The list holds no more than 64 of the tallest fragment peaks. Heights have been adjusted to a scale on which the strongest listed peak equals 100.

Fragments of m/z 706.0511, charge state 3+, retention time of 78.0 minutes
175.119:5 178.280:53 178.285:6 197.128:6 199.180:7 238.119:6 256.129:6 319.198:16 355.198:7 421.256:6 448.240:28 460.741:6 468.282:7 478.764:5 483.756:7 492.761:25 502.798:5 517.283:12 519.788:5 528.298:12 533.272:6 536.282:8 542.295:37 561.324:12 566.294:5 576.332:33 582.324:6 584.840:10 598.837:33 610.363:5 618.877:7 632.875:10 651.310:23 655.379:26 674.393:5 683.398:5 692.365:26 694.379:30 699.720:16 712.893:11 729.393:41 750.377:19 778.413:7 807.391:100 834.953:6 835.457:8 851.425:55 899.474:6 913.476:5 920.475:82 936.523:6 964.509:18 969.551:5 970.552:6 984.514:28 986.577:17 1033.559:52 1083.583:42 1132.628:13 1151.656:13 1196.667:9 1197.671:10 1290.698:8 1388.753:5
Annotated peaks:
m/z 319.198: y3
m/z 448.240: y4
m/z 561.324: y5
m/z 692.365: y6
m/z 807.391: y7
m/z 920.475: y8
m/z 460.741: y8++
m/z 1033.559: y9
m/z 517.283: y9++
m/z 1132.628: y10
m/z 1290.698: y12
m/z 694.379: y13++
m/z 533.272: b4
m/z 729.393: b6
m/z 913.476: b8
m/z 984.514: b9
m/z 492.761: b9++
m/z 1083.583: b10
m/z 542.295: b10++
m/z 1196.667: b11
m/z 598.837: b11++
m/z 655.379: b12++
m/z 712.893: b13++
m/z 778.413: b14++
m/z 834.953: b15++
m/z 899.474: b16++
m/z 483.756: b9-H2O++
m/z 197.128: internal-PV
m/z 238.119: internal-PSA-H2O
m/z 256.129: internal-PSA
m/z 355.198: internal-VPSA
m/z 468.282: internal-PSAVI
m/z 835.457: b15++ isotope
m/z 1197.671: b11 isotope
Top hit: FKQEPVPSAVILDMLETAK
Probability correct: 99%
Mods: none | Calculated monoisotopic mass: 2115.1286 Da | Precursor error: +1.4 ppm | Share of listed intensity explained: 65% | Backbone bonds with an ion: 12 of 18 | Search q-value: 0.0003 | Organism: Bacillus subtilis | Observed mass: 2115.131 Da | Residues the ladder does not order: F1-E4, P5-V6, T17-K19

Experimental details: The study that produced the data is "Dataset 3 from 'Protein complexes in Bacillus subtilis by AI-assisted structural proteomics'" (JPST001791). The sample comes from Bacillus subtilis subsp. subtilis str. 168. Conditions of this sample: strain: 168; material: cells, soluble proteome; treatment: in-cell crosslinking with DSSO; extract: crosslinked peptides enriched by cation exchange and size exclusion chromatography. Proteolysis: trypsin. Acquired on Orbitrap Fusion Lumos.